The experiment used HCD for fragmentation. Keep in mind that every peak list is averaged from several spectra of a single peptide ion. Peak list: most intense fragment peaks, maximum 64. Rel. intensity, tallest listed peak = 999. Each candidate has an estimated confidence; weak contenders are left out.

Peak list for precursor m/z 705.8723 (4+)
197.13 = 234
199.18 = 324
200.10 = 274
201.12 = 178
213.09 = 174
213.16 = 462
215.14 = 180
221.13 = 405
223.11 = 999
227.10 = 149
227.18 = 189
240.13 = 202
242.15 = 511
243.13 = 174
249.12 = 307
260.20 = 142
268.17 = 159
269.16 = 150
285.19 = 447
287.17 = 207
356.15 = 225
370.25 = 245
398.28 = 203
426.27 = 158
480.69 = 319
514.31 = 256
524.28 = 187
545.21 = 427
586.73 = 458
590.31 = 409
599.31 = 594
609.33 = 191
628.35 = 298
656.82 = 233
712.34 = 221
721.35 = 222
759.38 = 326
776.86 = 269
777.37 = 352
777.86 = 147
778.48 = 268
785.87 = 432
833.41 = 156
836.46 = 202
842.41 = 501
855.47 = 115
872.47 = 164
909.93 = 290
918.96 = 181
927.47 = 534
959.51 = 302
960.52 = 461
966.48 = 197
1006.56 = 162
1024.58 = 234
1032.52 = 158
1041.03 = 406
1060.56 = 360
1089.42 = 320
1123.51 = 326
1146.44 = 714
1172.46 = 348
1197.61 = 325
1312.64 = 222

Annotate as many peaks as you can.
int. LI-CO = 199.18 | int. GAA = 200.10 | int. SL = 201.12 | int. IE-CO = 215.14 | int. LI = 227.18 | b3 = 242.15 | int. IE = 243.13 | a5 = 398.28 | b5 = 426.27 | y5 = 514.31 | y11-H2O 2+ = 590.31 | y11 2+ = 599.31 | b8-H2O = 609.33 | y6 = 628.35 | y12 2+ = 656.82 | y13-H2O 2+ = 712.34 | y13 2+ = 721.35 | y7 = 759.38 | y14-H2O 2+ = 776.86 | y14-H2O 2+ 13C = 777.37 | y14 2+ = 785.87 | y15-H2O 2+ = 833.41 | b11-H2O = 836.46 | y15 2+ = 842.41 | y8 = 872.47 | y17-NH3 2+ = 918.96 | y17 2+ = 927.47 | y9 = 959.51 | b21-NH3 2+ = 966.48 | b13-H2O = 1006.56 | b13 = 1024.58 | y20-NH3 2+ = 1032.52 | y20 2+ = 1041.03 | y10 = 1060.56 | y11 = 1197.61 | y12 = 1312.64

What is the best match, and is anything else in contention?
IGAAIGSGIGGLGLIEEN[+0.9840]HTSLMNGGPRK (prob. 99%)

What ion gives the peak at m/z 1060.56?
The annotation at m/z 1060.56 is y10, which stands for the last 10 residues (TSLMNGGPRK), charge 1+.

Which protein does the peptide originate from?
3-oxoacyl-[acyl-carrier-protein] synthase 2 (fabF, P0AAI5), residues 101 to 129.

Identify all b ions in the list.
b3, b5 and b13.